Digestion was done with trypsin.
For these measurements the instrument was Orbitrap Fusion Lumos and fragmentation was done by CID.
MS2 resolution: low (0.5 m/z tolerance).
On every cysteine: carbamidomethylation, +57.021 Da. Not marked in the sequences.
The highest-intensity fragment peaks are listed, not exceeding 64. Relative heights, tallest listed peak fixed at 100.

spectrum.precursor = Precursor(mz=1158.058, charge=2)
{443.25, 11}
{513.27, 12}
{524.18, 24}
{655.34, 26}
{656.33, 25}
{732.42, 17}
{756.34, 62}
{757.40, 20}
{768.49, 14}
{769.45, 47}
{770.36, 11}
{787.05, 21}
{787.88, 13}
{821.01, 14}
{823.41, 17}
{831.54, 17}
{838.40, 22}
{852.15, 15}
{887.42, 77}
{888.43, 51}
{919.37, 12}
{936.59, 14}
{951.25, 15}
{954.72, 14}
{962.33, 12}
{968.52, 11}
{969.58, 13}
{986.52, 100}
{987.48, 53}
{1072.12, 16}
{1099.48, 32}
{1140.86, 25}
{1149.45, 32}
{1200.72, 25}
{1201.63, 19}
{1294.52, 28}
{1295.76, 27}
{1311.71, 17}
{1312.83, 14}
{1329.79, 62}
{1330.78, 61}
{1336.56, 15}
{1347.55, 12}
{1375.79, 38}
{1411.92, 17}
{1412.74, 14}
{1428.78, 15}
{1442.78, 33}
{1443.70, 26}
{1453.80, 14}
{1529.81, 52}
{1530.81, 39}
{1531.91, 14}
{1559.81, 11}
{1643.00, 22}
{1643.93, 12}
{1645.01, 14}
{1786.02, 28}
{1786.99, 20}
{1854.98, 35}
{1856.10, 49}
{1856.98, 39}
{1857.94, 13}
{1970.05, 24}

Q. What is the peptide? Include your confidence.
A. QAFNPDLSIETIVMTMYDAR, 0.99

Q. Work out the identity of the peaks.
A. 443.25 -> b4-H2O+, 524.18 -> y4+, 655.34 -> y5+ or b6-H2O+, 756.34 -> y6+, 757.40 -> y6+ isotope, 768.49 -> b7-H2O+, 769.45 -> b7-NH3+, 770.36 -> b7-NH3+ isotope, 887.42 -> y7+, 888.43 -> y7+ isotope, 968.52 -> b9-H2O+ or y8-H2O+, 969.58 -> b9-NH3+, 986.52 -> y8+ or b9+, 1099.48 -> y9+, 1149.45 -> prec-H2O++, 1200.72 -> y10+, 1201.63 -> y10+ isotope, 1311.71 -> b12-H2O+ or y11-H2O+, 1329.79 -> y11+ or b12+, 1428.78 -> b13+, 1442.78 -> y12+, 1443.70 -> y12+ isotope, 1529.81 -> y13+, 1530.81 -> y13+ isotope, 1559.81 -> b14+, 1643.00 -> y14+ or b15-H2O+, 1854.98 -> y16+, 1856.10 -> y16+ isotope

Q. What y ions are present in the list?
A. y4, y6, y7, y9, y10, y12, y13 and y16.

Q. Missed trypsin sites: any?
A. None were missed.

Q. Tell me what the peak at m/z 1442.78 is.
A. The peak at m/z 1442.78 belongs to y12+, i.e. the last 12 residues (IETIVMTMYDAR), charge 1+.

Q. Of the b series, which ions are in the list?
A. b13 and b14.